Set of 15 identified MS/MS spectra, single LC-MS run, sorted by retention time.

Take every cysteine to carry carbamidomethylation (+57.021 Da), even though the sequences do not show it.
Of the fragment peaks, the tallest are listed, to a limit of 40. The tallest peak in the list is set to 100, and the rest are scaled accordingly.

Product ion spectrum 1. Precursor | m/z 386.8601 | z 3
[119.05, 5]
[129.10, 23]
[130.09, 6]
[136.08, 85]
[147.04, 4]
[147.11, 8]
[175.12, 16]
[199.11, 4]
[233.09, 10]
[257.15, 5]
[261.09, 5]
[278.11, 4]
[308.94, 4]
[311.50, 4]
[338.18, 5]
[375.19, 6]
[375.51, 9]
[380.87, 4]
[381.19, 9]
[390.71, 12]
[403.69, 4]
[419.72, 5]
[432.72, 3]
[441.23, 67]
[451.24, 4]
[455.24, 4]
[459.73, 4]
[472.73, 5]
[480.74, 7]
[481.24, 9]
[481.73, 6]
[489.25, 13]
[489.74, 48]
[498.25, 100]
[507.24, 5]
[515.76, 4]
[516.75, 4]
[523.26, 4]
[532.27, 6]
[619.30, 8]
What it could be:
1. YNTTRNAYR: 99%
Mods: none
Neutral mass: 1157.558 Da
Order taken from the database: T4-R5, N6-A7
Labelled peaks: 175.12: y1; 338.18: y2; 523.26: y4; 390.71: y6++; 441.23: y7++; 498.25: y8++; 278.11: b2; 432.72: y7-NH3++; 489.25: y8-H2O++; 489.74: y8-NH3++; 261.09: b2-NH3; 136.08: Imm-Y

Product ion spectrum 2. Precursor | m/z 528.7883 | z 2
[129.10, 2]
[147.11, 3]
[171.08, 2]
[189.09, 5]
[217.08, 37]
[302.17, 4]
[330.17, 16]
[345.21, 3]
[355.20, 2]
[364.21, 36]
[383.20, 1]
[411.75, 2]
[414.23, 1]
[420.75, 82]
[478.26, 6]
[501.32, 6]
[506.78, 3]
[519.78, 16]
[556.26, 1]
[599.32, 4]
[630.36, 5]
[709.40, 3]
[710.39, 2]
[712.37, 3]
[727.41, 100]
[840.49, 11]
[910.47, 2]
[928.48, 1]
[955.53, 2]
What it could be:
1. TDLPERPTK: 99%
Mods: none
Neutral mass: 1055.562 Da
Order taken from the database: P7-T8
Labelled peaks: 147.11: y1; 345.21: y3; 501.32: y4; 630.36: y5; 727.41: y6; 364.21: y6++; 840.49: y7; 420.75: y7++; 955.53: y8; 478.26: y8++; 217.08: b2; 330.17: b3; 556.26: b5; 712.37: b6; 910.47: b8; 129.10: y1-H2O; 709.40: y6-H2O; 355.20: y6-H2O++; 411.75: y7-H2O++; 189.09: a2; 302.17: a3; 519.78: p-H2O++; 383.20: internal PER

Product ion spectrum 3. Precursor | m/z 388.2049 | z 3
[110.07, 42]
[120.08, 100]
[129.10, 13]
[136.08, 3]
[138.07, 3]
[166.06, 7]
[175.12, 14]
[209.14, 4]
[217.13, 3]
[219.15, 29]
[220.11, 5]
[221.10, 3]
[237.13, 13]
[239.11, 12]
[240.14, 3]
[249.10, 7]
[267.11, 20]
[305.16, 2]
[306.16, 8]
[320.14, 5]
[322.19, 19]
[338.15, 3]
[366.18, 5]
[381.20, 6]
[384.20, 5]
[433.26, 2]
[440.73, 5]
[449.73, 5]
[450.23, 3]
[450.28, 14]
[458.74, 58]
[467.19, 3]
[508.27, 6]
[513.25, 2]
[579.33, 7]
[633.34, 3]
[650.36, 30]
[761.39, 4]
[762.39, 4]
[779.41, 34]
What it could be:
1. FVHEAEKFR: 99%
Mods: none
Neutral mass: 1161.593 Da
Order taken from the database: none
Labelled peaks: 175.12: y1; 322.19: y2; 450.28: y3; 579.33: y4; 650.36: y5; 779.41: y6; 458.74: y7++; 306.16: y7+++; 508.27: y8++; 384.20: b3; 513.25: b4; 305.16: y2-NH3; 433.26: y3-NH3; 217.13: y3-NH3++; 633.34: y5-NH3; 761.39: y6-H2O; 381.20: y6-H2O++; 449.73: y7-H2O++; 450.23: y7-NH3++; 219.15: a2; 209.14: internal VH-CO; 237.13: internal VH; 239.11: internal HE-CO; 249.10: internal HE-H2O; 267.11: internal HE; 320.14: internal HEA-H2O; 338.15: internal HEA; 366.18: internal VHE; 467.19: internal HEAE; 110.07: Imm-H; 120.08: Imm-F

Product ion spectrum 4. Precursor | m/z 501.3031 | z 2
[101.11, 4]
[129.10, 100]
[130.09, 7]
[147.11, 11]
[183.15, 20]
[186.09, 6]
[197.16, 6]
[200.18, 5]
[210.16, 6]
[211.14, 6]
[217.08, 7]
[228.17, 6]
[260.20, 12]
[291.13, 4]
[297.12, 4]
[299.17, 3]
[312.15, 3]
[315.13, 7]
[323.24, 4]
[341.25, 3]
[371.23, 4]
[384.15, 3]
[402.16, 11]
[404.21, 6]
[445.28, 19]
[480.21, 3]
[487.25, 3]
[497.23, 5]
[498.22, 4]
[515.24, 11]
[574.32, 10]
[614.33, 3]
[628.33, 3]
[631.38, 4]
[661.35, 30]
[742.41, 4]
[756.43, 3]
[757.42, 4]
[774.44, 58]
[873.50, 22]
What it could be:
1. KVLSEGQLK: 99%
Mods: none
Neutral mass: 1000.592 Da
Order taken from the database: G6-Q7
Labelled peaks: 147.11: y1; 260.20: y2; 445.28: y4; 574.32: y5; 661.35: y6; 774.44: y7; 873.50: y8; 228.17: b2; 341.25: b3; 742.41: b7; 129.10: y1-H2O; 130.09: y1-NH3; 371.23: y3-NH3; 756.43: y7-H2O; 210.16: b2-H2O; 211.14: b2-NH3; 323.24: b3-H2O; 101.11: a1; 200.18: a2; 186.09: internal GQ; 217.08: internal SE; 297.12: internal EGQ-H2O; 299.17: internal GQL; 315.13: internal EGQ; 402.16: internal SEGQ

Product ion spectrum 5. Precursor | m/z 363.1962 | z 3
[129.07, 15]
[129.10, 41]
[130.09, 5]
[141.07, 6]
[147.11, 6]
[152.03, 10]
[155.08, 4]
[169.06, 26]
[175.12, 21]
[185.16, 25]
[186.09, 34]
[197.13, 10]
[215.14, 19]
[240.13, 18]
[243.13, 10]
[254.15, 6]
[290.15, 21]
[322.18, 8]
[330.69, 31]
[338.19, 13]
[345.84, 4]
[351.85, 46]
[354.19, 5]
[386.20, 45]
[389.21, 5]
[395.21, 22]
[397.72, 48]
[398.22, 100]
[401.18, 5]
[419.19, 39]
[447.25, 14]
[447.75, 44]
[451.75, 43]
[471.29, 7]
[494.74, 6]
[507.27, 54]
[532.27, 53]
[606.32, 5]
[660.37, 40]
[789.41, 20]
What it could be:
1. GQIEKLEDR: 99%
Mods: none
Neutral mass: 1086.567 Da
Order taken from the database: G1-Q2
Labelled peaks: 175.12: y1; 290.15: y2; 419.19: y3; 532.27: y4; 660.37: y5; 330.69: y5++; 789.41: y6; 395.21: y6++; 451.75: y7++; 186.09: b2; 401.18: y3-H2O; 322.18: y5-NH3++; 386.20: y6-H2O++; 507.27: y8-NH3++; 169.06: b2-NH3; 215.14: internal IE-CO; 243.13: internal IE

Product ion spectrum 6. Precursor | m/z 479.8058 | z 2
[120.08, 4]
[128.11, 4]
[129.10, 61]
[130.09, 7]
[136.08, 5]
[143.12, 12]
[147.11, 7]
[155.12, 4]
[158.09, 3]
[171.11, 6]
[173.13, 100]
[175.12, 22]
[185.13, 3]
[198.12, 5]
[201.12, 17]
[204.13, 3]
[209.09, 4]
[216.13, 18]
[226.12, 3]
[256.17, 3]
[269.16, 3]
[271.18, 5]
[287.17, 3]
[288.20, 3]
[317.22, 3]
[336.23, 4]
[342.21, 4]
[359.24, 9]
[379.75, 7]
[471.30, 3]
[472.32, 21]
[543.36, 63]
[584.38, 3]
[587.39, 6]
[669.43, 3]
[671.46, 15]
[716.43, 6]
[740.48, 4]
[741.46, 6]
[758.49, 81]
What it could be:
1. TVSKALALR: 99%
Mods: none
Neutral mass: 957.597 Da
Order taken from the database: T1-V2
Labelled peaks: 175.12: y1; 288.20: y2; 359.24: y3; 472.32: y4; 543.36: y5; 671.46: y6; 336.23: y6++; 758.49: y7; 379.75: y7++; 201.12: b2; 158.09: y1-NH3; 271.18: y2-NH3; 342.21: y3-NH3; 740.48: y7-H2O; 741.46: y7-NH3; 173.13: a2; 185.13: internal AL; 198.12: internal SK-H2O; 216.13: internal SK; 256.17: internal ALA; 269.16: internal SKA-H2O; 287.17: internal SKA

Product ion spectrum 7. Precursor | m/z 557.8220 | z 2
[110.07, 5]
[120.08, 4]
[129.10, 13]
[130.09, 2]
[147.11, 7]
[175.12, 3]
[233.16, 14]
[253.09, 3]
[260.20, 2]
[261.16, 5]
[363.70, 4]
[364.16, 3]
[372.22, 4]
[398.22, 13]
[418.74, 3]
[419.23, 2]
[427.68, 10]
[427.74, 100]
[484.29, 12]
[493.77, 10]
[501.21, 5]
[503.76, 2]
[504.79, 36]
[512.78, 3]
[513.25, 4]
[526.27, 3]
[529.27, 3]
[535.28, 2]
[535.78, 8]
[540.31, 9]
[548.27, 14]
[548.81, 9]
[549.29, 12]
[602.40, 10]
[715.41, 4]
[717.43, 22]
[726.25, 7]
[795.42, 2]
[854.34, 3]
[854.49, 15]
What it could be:
1. FLHDSVRIK: 99%
Mods: none
Neutral mass: 1113.629 Da
Order taken from the database: S5-R7
Labelled peaks: 147.11: y1; 260.20: y2; 602.40: y5; 717.43: y6; 854.49: y7; 427.74: y7++; 484.29: y8++; 261.16: b2; 398.22: b3; 513.25: b4; 129.10: y1-H2O; 130.09: y1-NH3; 418.74: y7-H2O++; 419.23: y7-NH3++; 233.16: a2; 548.81: p-H2O++; 253.09: internal HD; 110.07: Imm-H; 120.08: Imm-F

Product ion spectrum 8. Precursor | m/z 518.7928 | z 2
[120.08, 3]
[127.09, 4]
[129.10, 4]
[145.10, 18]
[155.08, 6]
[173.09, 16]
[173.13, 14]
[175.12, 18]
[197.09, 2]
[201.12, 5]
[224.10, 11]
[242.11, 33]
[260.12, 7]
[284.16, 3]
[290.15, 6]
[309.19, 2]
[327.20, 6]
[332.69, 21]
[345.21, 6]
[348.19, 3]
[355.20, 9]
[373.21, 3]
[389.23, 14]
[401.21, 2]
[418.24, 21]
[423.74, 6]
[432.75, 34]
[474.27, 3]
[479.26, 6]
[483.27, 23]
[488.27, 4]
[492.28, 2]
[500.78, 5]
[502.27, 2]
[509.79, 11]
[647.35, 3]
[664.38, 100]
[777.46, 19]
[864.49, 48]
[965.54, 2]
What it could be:
1. ATSIFVKDR: 99%
Mods: none
Neutral mass: 1035.571 Da
Order taken from the database: F5-V6
Labelled peaks: 175.12: y1; 290.15: y2; 418.24: y3; 664.38: y5; 332.69: y5++; 777.46: y6; 389.23: y6++; 864.49: y7; 432.75: y7++; 965.54: y8; 483.27: y8++; 173.09: b2; 260.12: b3; 373.21: b4; 401.21: y3-NH3; 647.35: y5-NH3; 423.74: y7-H2O++; 474.27: y8-H2O++; 155.08: b2-H2O; 242.11: b3-H2O; 355.20: b4-H2O; 502.27: b5-H2O; 145.10: a2; 345.21: a4; 509.79: p-H2O++; 173.13: internal SI-CO; 201.12: internal SI; 348.19: internal SIF; 120.08: Imm-F

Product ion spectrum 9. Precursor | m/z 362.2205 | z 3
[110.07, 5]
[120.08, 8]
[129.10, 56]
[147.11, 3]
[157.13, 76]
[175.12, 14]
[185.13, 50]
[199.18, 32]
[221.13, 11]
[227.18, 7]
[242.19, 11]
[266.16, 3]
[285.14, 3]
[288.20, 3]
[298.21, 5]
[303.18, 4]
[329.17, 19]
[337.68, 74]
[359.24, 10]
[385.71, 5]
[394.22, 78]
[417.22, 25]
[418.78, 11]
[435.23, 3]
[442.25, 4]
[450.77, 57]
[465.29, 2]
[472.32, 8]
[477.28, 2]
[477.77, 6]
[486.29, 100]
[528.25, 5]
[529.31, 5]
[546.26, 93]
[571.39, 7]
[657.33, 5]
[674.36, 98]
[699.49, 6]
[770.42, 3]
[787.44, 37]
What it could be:
1. LALLKENQR: 99%
Mods: none
Neutral mass: 1083.640 Da
Order taken from the database: none
Labelled peaks: 175.12: y1; 303.18: y2; 417.22: y3; 546.26: y4; 674.36: y5; 337.68: y5++; 787.44: y6; 394.22: y6++; 450.77: y7++; 486.29: y8++; 185.13: b2; 298.21: b3; 528.25: y4-H2O; 657.33: y5-NH3; 329.17: y5-NH3++; 770.42: y6-NH3; 385.71: y6-NH3++; 442.25: y7-NH3++; 477.28: y8-H2O++; 477.77: y8-NH3++; 157.13: a2; 199.18: internal LL-CO; 227.18: internal LL; 242.19: internal LK

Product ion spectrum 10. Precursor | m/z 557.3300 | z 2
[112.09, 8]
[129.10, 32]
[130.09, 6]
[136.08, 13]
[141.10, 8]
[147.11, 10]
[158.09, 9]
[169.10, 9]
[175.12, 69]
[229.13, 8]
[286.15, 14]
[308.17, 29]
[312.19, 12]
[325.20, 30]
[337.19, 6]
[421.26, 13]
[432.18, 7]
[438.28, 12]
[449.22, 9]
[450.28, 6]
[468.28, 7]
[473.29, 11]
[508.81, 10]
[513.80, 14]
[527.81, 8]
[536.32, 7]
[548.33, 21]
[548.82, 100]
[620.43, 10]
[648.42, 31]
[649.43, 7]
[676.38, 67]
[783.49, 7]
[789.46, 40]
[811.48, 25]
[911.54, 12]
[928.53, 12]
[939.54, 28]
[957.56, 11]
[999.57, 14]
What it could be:
1. PARLPIYQR: 99%
Mods: none
Neutral mass: 1112.645 Da
Order taken from the database: P5-I6
Labelled peaks: 175.12: y1; 676.38: y5; 789.46: y6; 473.29: y7++; 508.81: y8++; 169.10: b2; 325.20: b3; 438.28: b4; 648.42: b6; 811.48: b7; 939.54: b8; 158.09: y1-NH3; 286.15: y2-NH3; 449.22: y3-NH3; 928.53: y7-NH3; 999.57: y8-NH3; 308.17: b3-NH3; 421.26: b4-NH3; 141.10: a2; 620.43: a6; 783.49: a7; 911.54: a8; 548.82: p-NH3++; 112.09: Imm-R-NH3; 136.08: Imm-Y

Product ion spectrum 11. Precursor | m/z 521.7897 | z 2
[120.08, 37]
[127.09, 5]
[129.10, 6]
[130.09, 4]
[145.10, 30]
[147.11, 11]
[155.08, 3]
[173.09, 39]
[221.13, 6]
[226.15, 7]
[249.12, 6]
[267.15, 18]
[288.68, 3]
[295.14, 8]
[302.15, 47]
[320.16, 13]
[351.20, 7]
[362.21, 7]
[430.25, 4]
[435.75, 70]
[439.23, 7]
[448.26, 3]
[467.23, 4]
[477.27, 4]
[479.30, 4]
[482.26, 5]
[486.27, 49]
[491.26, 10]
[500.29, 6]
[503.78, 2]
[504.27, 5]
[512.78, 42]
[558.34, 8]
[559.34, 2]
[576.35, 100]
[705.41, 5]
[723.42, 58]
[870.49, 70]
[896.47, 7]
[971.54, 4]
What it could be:
1. ATFFPKGFK: 99%
Mods: none
Neutral mass: 1041.565 Da
Order taken from the database: G7-F8
Labelled peaks: 147.11: y1; 351.20: y3; 479.30: y4; 576.35: y5; 288.68: y5++; 723.42: y6; 362.21: y6++; 870.49: y7; 435.75: y7++; 971.54: y8; 486.27: y8++; 173.09: b2; 320.16: b3; 467.23: b4; 896.47: b8; 129.10: y1-H2O; 130.09: y1-NH3; 477.27: y8-H2O++; 155.08: b2-H2O; 302.15: b3-H2O; 145.10: a2; 439.23: a4; 512.78: p-H2O++; 221.13: internal TF-CO; 226.15: internal PK; 249.12: internal TF; 267.15: internal FF-CO; 295.14: internal FF; 430.25: internal FPKG; 120.08: Imm-F

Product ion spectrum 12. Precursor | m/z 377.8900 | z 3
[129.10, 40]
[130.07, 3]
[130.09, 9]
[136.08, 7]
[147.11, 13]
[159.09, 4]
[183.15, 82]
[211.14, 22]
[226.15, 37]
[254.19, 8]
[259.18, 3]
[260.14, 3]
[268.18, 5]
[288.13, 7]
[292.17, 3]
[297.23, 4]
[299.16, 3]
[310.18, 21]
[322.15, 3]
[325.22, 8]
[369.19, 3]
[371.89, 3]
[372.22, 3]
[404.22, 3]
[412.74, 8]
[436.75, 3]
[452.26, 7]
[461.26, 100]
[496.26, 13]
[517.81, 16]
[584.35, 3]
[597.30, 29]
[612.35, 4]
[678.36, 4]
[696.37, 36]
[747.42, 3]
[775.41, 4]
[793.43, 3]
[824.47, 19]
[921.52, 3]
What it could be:
1. PLPKVTWYK: 99%
Mods: none
Neutral mass: 1130.648 Da
Order taken from the database: none
Labelled peaks: 147.11: y1; 310.18: y2; 496.26: y3; 597.30: y4; 299.16: y4++; 696.37: y5; 824.47: y6; 412.74: y6++; 921.52: y7; 461.26: y7++; 517.81: y8++; 211.14: b2; 268.18: b5++; 129.10: y1-H2O; 130.09: y1-NH3; 292.17: y2-H2O; 678.36: y5-H2O; 404.22: y6-NH3++; 452.26: y7-H2O++; 259.18: b5-H2O++; 183.15: a2; 371.89: p-H2O+++; 372.22: p-NH3+++; 226.15: internal PK; 260.14: internal TW-CO; 288.13: internal TW; 325.22: internal PKV; 612.35: internal PKVTW; 775.41: internal PKVTWY; 136.08: Imm-Y; 159.09: Imm-W

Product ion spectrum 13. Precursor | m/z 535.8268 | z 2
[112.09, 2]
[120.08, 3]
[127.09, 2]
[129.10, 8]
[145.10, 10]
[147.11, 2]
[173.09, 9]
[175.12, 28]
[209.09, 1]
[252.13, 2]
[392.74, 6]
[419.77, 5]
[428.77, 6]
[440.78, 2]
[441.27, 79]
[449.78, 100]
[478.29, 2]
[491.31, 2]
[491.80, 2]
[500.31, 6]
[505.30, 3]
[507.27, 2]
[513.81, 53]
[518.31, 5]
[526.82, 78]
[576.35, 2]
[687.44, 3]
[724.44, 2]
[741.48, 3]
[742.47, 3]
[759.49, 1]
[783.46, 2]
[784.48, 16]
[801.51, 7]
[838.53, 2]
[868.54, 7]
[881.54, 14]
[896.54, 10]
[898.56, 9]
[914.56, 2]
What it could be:
1. ATPPFRLIR: 99%
Mods: none
Neutral mass: 1069.639 Da
Order taken from the database: P4-L7
Labelled peaks: 175.12: y1; 801.51: y6; 898.56: y7; 449.78: y7++; 500.31: y8++; 173.09: b2; 783.46: b7; 896.54: b8; 687.44: y5-NH3; 784.48: y6-NH3; 392.74: y6-NH3++; 881.54: y7-NH3; 441.27: y7-NH3++; 491.31: y8-H2O++; 491.80: y8-NH3++; 252.13: b3-H2O; 145.10: a2; 868.54: a8; 526.82: p-H2O++; 112.09: Imm-R-NH3; 120.08: Imm-F

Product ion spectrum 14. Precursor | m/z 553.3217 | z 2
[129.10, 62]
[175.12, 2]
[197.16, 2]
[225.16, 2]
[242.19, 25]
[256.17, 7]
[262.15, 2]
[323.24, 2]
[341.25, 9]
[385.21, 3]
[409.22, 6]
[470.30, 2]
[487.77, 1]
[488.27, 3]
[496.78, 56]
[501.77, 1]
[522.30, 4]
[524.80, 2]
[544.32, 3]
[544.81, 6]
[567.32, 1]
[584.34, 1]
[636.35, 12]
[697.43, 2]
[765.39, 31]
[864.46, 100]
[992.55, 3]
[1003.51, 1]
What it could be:
1. IKVENLFSR: 99%
Mods: none
Neutral mass: 1104.629 Da
Order taken from the database: none
Labelled peaks: 175.12: y1; 262.15: y2; 409.22: y3; 522.30: y4; 636.35: y5; 765.39: y6; 864.46: y7; 992.55: y8; 496.78: y8++; 242.19: b2; 341.25: b3; 470.30: b4; 584.34: b5; 697.43: b6; 487.77: y8-H2O++; 488.27: y8-NH3++; 225.16: b2-NH3; 323.24: b3-H2O; 544.32: p-H2O++; 544.81: p-NH3++

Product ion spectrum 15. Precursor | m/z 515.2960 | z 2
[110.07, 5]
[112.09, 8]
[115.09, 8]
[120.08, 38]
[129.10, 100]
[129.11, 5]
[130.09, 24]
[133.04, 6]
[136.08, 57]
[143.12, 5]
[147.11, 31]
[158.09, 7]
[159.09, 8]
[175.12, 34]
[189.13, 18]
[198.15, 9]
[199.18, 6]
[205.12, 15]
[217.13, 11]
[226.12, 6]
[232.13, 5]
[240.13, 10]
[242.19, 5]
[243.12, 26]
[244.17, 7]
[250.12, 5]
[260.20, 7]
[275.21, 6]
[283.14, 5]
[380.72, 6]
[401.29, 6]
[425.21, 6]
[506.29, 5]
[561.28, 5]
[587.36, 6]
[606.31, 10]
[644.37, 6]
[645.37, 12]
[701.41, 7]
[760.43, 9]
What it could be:
1. QSLNWILR: 90%
Mods: none
Neutral mass: 1028.577 Da
Order taken from the database: Q1-L3
Labelled peaks: 175.12: y1; 401.29: y3; 587.36: y4; 701.41: y5; 158.09: y1-NH3; 425.21: b4-H2O; 506.29: p-H2O++; 112.09: Imm-R-NH3; 129.11: Imm-R; 159.09: Imm-W

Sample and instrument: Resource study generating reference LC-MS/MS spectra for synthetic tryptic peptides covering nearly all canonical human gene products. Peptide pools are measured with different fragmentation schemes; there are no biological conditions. The peptide ions were fragmented by HCD. Sample: chemically synthesised peptides.